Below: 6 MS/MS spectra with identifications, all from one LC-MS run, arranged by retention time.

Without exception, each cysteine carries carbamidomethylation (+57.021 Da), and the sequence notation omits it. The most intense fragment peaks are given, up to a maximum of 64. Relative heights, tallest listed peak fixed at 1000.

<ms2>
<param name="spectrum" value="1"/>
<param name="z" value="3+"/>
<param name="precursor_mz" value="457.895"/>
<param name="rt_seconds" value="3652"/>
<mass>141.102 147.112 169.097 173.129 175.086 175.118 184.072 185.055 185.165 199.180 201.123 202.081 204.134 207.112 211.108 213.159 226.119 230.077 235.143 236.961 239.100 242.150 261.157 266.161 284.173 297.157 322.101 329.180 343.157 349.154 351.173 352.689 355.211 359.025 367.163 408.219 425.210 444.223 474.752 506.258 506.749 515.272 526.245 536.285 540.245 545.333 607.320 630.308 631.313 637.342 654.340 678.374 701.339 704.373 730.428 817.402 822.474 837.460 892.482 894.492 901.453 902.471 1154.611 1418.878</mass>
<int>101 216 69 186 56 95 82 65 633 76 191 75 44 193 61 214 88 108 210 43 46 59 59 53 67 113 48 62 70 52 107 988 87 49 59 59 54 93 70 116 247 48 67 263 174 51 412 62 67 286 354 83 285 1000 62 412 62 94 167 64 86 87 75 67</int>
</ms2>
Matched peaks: y1 147.112; y2 284.173; y3 355.211; y5 630.308; y6 701.339; y6(2+) 351.173; y8 901.453; b2 230.077; b3 343.157; y2-H2O 266.161; y6-CH4SO 637.342; y8-CH4SO 837.460; y9-H2O(2+) 506.258; y9-NH3(2+) 506.749; b5-H2O 540.245; a2 202.081
Assignment: NDLQSIAQM[+15.9949]AHK
Reliability: 99%
PTMs: oxidation on M9
Bond coverage: 8 of 11
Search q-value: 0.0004
Protein: Hpt domain-containing protein (B9G79_16815, A0A1Z3NCA6)

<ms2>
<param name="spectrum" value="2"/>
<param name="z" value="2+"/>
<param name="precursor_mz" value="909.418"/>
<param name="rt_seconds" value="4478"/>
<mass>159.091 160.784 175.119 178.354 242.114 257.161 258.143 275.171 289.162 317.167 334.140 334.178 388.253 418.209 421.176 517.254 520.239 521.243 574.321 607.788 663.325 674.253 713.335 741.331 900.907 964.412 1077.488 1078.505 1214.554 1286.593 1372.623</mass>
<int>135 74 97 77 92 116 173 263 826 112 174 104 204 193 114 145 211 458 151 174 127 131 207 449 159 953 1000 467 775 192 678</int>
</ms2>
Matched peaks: y1 175.119; y2 289.162; y8 964.412; y9 1077.488; y10 1214.554; y10(2+) 607.788; y12 1372.623; b7 741.331; b3-H2O 242.114; a7 713.335; prec-NH3(2+) 900.907; W immonium 159.091
Assignment: TTGWSAHIMEQTADNR
Reliability: 90%
PTMs: none
Bond coverage: 6 of 15
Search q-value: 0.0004
Protein: Citrate synthase (B9G79_06715, A0A1Z3N722)

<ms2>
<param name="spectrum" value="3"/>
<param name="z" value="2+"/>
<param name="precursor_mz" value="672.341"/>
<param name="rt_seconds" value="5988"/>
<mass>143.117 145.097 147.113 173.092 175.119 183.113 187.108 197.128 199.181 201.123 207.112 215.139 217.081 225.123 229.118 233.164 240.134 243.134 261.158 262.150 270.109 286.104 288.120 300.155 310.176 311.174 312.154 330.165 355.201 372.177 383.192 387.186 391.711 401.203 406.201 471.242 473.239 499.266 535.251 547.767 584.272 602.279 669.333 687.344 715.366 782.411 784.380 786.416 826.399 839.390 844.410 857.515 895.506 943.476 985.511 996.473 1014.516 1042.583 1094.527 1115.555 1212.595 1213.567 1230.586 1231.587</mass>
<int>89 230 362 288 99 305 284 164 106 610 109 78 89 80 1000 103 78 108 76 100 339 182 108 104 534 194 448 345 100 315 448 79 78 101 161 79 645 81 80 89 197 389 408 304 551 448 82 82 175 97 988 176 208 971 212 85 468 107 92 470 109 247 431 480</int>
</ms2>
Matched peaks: y1 147.113; y2 310.176; y3 473.239; y4 602.279; y5 715.366; y6 844.410; y7 943.476; y8 1014.516; y9 1115.555; y10 1230.586; b2 229.118; b3 330.165; b4 401.203; y4-H2O 584.272; y6-H2O 826.399; y10-NH3 1213.567; b3-H2O 312.154; b4-H2O 383.192; a2 201.123; TA-CO internal 145.097; TA internal 173.092; EL-CO internal 215.139; DT internal 217.081; EL-H2O internal 225.123; EL internal 243.134; DTA-H2O internal 270.109; DTA internal 288.120; AVE internal 300.155; ELE internal 372.177; DTAV internal 387.186; VELE internal 471.242; y10+i 1231.587
Assignment: IDTAVELEYYK
Reliability: 99%
PTMs: none
Bond coverage: 10 of 10
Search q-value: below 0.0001

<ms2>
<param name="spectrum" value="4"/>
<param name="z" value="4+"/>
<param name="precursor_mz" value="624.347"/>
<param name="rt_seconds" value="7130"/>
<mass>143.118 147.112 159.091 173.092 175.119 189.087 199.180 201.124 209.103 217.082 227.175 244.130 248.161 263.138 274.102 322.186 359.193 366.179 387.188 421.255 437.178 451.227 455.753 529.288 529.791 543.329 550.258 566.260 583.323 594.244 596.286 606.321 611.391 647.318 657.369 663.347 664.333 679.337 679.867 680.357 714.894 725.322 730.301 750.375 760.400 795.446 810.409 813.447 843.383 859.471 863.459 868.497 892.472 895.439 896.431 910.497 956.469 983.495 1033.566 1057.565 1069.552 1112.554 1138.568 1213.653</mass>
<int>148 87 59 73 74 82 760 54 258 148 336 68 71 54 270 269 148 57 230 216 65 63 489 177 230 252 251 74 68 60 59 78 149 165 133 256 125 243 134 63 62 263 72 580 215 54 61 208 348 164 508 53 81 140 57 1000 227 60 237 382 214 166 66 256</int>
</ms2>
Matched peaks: y1 147.112; y2 248.161; y5 611.391; y7 813.447; y8 910.497; y8(2+) 455.753; y9 1057.565; y9(2+) 529.288; y11 1213.653; b2 227.175; b10 1069.552; a2 199.180; DHL internal 366.179; PSDH internal 437.178; PSDHL internal 550.258; PSDHLI internal 663.347; y9(2+)+i 529.791
Assignment: LLLDQGKGDEIVGVFPSDHLITK
Reliability: 90%
PTMs: none
Bond coverage: 9 of 22
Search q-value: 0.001
Protein: mannose-1-phosphate guanylyltransferase (B9G79_04565, A0A1Z3N5X9)

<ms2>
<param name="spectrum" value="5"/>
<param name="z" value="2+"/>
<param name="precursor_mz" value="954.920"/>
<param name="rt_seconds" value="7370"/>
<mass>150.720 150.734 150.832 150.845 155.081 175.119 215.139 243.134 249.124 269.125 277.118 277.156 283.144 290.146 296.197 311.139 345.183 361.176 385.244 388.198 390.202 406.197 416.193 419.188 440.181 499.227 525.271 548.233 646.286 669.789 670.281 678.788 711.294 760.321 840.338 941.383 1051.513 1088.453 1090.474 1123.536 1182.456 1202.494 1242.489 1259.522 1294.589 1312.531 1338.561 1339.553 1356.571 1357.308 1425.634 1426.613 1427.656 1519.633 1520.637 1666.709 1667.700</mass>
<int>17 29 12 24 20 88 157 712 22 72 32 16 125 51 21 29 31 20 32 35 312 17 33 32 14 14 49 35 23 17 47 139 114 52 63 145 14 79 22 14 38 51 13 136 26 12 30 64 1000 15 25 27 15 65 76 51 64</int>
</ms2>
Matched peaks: y1 175.119; y2 290.146; y3 419.188; y4 548.233; y5 711.294; y6 840.338; y7 941.383; y8 1088.453; y9 1202.494; y10 1259.522; y11 1356.571; y11(2+) 678.788; y12 1519.633; y12(2+) 760.321; y13 1666.709; b2 243.134; b3 390.202; y10-NH3 1242.489; y11-H2O 1338.561; y11-NH3 1339.553; y11-H2O(2+) 669.789; y11-NH3(2+) 670.281; a2 215.139; PG internal 155.081; FT internal 249.124; PGN internal 269.125; EF internal 277.118; FY-CO internal 283.144; FY internal 311.139; PGNF internal 416.193; EFY internal 440.181; PGNFTE internal 646.286; y12+i 1520.637; y13+i 1667.700
Assignment: IEFYPGNFTEYEEDR
Reliability: 99%
PTMs: none
Bond coverage: 13 of 14
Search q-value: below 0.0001
Protein: Energy-dependent translational throttle protein EttA (ettA, A0A1Z3NA05)

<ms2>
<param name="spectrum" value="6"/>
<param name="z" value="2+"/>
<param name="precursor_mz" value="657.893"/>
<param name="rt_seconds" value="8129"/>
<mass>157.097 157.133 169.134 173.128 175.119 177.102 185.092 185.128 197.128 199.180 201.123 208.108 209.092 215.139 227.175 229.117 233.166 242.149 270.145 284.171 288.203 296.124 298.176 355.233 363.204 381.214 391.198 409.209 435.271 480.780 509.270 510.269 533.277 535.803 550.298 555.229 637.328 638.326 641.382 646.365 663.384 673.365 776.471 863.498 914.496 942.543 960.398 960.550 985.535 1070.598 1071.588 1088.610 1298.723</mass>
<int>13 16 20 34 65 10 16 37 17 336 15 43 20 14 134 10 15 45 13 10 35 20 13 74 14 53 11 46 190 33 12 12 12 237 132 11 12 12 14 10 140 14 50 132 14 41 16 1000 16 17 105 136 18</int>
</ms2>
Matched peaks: y1 175.119; y2 288.203; y3 435.271; y4 550.298; y5 663.384; y6 776.471; y7 863.498; y8 960.550; y8(2+) 480.780; y9 1088.610; b2 227.175; b3 355.233; y4-NH3 533.277; y8-H2O 942.543; y9-H2O 1070.598; y9-NH3 1071.588; y9-H2O(2+) 535.803; a2 199.180; PS-CO internal 157.097; SL-CO internal 173.128; PS internal 185.092; SL internal 201.123; LD internal 229.117; IQ internal 242.149; PSL internal 298.176
Assignment: LIQPSLLDFLR
Reliability: 99%
PTMs: none
Bond coverage: 9 of 10
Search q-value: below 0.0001

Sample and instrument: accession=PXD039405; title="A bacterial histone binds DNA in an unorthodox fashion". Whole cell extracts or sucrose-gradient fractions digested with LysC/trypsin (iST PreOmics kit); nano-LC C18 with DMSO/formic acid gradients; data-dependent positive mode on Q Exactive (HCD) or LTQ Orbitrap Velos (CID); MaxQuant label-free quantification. Digestion enzyme: trypsin. How were the ions fragmented? By HCD.